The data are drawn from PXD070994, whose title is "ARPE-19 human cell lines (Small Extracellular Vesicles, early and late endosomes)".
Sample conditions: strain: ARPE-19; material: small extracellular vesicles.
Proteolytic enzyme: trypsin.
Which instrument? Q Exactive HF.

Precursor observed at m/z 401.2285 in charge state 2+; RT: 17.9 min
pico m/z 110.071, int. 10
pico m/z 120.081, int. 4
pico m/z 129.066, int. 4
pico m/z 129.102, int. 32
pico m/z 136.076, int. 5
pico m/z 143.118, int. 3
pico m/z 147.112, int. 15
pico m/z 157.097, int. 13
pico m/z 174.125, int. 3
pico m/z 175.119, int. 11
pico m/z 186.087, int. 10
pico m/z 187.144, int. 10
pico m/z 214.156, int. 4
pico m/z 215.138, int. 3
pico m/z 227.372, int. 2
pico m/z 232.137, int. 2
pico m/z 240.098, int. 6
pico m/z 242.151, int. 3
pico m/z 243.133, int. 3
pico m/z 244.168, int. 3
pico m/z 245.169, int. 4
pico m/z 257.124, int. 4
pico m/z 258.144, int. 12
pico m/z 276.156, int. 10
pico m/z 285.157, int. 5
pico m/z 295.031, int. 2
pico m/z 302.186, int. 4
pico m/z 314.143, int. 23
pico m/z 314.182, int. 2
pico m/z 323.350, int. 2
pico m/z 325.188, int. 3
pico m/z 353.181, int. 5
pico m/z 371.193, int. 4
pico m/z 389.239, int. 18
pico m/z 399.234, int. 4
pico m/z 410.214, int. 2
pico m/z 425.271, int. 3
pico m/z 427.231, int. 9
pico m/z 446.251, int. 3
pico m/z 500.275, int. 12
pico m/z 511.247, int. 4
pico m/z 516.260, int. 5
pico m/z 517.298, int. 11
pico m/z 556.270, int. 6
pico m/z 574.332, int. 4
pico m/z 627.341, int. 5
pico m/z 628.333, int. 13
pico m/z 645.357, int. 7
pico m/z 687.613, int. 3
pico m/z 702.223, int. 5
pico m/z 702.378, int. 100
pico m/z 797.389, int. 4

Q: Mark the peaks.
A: 147.11: y1 +K, 276.16: y2 +E, 389.24: y3 +L, 517.30: y4 +Q, 645.36: y5 +Q, 702.38: y6 +G, 157.10: b2 +VG, 285.16: b3 +Q, 258.14: y2-H2O, 500.28: y4-NH3, 627.34: y5-H2O, 628.33: y5-NH3, 129.10: a2, 186.09: internal GQ, 214.16: internal QL-CO, 215.14: internal LE-CO, 242.15: internal QL, 243.13: internal LE, 257.12: internal QQ, 314.14: internal GQQ, 353.18: internal QLE-H2O, 371.19: internal QLE, 427.23: internal GQQL

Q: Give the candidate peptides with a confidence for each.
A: VGQQLEK
Chance of being right: 0.99

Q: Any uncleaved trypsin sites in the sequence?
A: No missed cleavages.